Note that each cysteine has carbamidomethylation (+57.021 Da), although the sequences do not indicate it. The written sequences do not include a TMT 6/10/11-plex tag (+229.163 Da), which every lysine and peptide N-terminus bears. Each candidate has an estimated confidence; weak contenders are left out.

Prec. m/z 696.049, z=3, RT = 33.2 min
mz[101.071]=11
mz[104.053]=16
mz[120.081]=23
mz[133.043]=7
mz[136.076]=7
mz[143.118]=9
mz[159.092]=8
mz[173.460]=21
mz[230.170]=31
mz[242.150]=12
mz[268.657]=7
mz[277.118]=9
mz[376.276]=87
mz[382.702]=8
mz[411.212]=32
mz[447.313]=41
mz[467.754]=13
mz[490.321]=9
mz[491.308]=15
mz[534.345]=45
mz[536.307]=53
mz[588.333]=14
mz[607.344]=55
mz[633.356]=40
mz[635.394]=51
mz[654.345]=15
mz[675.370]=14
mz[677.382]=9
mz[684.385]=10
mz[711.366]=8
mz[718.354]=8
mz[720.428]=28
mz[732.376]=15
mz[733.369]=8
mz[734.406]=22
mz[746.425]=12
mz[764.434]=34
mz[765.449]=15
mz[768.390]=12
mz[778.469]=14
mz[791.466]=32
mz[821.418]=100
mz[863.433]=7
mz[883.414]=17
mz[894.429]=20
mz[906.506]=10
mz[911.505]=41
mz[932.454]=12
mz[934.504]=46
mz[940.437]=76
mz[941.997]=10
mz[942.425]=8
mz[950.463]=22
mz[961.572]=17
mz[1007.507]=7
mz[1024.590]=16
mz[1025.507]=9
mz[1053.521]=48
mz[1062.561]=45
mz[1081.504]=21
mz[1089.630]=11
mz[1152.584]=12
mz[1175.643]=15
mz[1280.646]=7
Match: FAGQMGIQLFETSAK [99%]
Mods: only the fixed ones; Formula: C89[13C]8H154N20[15N]2O26S; Bonds covered: 10 of 14; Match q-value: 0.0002; Protein's organism: Homo sapiens; Order not shown by the fragments: F1-Q4, M5-G6
Fragment ions:
101.071	imm Q
104.053	imm M
120.081	imm F
230.170	tag ion
242.150	int. IQ
277.118	int. FE
376.276	y1
447.313	y2
534.345	y3
633.356	b4
635.394	y4
746.425	y5-18
764.434	y5
821.418	b6
906.506	a7
911.505	y6
934.504	b7
1024.590	y7
1062.561	b8
1175.643	b9

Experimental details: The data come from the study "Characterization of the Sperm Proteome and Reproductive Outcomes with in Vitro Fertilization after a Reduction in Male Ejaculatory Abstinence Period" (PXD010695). Sample from Homo sapiens. The sample: material: sperm from semen; clinical group: normal. The digestion used trypsin. Instrument used: Orbitrap Fusion. Fragmentation used: HCD.